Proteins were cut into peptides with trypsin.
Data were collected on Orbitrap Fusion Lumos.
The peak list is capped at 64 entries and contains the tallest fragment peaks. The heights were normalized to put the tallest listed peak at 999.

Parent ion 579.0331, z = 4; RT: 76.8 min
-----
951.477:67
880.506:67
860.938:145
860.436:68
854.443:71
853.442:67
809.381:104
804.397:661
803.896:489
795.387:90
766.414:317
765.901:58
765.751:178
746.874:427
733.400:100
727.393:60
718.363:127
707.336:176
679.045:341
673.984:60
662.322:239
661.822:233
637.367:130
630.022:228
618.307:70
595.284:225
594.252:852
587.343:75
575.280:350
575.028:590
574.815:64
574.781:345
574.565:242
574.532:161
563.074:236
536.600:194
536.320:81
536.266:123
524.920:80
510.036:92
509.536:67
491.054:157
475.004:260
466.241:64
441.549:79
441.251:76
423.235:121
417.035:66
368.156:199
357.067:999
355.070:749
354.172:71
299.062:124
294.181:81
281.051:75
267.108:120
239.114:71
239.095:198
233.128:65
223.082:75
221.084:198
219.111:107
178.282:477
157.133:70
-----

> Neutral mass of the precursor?
Taking the proton mass 1.00728 off the m/z and then multiplying by 4 gives 2312.103 Da.

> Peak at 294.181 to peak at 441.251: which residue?
The spacing of 147.070 matches phenylalanine (F), whose residue mass is 147.068.

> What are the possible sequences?
HETPEINGISHFLEHMFFK
Reliability: 99%

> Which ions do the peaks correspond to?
{"a(2)": 239.114, "b(2)": 267.108, "y(2)": 294.181, "b(6) 2+": 354.172, "b(3)": 368.156, "y(3)": 441.251, "y(10) 3+": 441.549, "y(13) 3+": 536.266, "y(13) 3+ iso1": 536.600, "precursor-H2O 4+": 574.532, "precursor-NH3 4+": 574.781, "precursor-NH3 4+ iso1": 575.028, "precursor-NH3 4+ iso2": 575.280, "b(5)": 594.252, "y(9) 2+": 618.307, "y(10) 2+": 661.822, "y(10) 2+ iso1": 662.322, "b(17) 3+": 673.984, "b(6)": 707.336, "y(11) 2+": 718.363, "y(12) 2+": 746.874, "y(13)-NH3 2+": 795.387, "y(13) 2+": 803.896, "y(13) 2+ iso1": 804.397, "y(14) 2+": 860.436, "y(7)": 951.477}

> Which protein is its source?
Uncharacterized zinc protease YmxG (ymxG, Q04805), residues 36 to 54.